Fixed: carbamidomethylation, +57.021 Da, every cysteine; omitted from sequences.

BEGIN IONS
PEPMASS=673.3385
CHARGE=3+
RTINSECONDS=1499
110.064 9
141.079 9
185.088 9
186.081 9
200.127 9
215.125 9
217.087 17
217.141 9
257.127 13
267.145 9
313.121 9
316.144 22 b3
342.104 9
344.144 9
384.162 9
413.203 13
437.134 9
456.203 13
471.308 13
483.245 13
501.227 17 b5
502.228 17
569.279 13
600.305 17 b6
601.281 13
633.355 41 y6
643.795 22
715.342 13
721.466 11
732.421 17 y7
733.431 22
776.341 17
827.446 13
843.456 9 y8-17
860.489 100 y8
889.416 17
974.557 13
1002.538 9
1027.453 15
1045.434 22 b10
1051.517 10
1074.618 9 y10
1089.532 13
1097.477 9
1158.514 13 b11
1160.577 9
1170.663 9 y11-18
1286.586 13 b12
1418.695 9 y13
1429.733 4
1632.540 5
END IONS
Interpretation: SEVNAVDDNTLQVGSQTIK (0.90)
Mods: none
Mass error: -1.3 ppm
Intensity explained: 40%
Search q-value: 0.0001
Observed mass: 2016.994 Da
Order not fixed by the main ion series: S1-V3, N4-A5, D7-N9, G14-K19

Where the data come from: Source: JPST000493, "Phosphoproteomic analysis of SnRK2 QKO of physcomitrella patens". Sample details: organism: Physcomitrella patens. Peptides were generated by digestion with trypsin. Instrument for these spectra: TripleTOF 5600.